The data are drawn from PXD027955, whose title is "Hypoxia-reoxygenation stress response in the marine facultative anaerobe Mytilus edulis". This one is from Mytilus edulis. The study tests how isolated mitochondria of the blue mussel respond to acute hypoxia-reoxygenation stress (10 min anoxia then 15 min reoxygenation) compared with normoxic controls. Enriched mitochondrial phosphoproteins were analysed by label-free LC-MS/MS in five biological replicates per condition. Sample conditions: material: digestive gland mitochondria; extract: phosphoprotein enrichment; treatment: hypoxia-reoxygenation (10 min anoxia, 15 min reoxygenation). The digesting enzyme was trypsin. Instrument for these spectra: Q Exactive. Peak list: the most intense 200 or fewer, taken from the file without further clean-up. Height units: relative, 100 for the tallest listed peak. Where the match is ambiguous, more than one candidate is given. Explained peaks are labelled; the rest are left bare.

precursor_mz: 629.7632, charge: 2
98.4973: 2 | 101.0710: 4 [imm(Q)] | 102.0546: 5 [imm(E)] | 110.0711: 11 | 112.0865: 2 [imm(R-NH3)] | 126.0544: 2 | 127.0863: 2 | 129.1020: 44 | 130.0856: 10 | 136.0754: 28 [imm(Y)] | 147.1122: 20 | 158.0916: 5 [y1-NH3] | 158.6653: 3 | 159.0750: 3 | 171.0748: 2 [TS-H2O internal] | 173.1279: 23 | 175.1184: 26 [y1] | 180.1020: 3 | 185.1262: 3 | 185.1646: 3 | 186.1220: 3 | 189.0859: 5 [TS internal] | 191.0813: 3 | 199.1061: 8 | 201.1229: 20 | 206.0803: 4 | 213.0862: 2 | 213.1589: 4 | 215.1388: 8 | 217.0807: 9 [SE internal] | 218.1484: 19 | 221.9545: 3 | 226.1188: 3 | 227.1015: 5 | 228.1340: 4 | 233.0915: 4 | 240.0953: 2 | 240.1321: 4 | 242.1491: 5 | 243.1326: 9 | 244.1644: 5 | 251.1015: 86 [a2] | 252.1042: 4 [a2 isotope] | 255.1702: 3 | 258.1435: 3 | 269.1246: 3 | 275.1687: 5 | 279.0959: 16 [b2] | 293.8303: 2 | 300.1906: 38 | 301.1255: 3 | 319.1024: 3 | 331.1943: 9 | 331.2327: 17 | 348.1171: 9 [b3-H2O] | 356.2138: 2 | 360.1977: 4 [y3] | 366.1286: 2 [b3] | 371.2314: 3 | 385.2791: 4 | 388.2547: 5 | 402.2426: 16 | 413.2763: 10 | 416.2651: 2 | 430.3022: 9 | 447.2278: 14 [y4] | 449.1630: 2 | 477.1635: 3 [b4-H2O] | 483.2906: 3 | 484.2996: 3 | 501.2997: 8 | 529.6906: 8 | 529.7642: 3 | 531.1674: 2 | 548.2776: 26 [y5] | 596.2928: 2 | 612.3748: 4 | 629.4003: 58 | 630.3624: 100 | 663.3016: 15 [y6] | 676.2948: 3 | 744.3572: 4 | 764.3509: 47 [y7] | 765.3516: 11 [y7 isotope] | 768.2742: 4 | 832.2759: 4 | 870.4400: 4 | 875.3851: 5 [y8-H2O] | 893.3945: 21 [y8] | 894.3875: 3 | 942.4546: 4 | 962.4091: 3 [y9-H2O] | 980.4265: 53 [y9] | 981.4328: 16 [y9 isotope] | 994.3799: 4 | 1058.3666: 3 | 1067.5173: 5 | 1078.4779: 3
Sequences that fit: {"DYSETDTSGQR": "99%"}
Molecular formula: C49H75N15O24 | Calculated mass: 1257.5109 Da | Error: +0.7 ppm | Backbone bonds with an ion: 8 of 10 | From protein: DHKTD1 (MEDL_66603, A0A8S3VN18) | Taxon: Mytilus edulis | Observed mass: 1257.512 Da | Order not fixed by the main ion series: D1-Y2, G9-Q10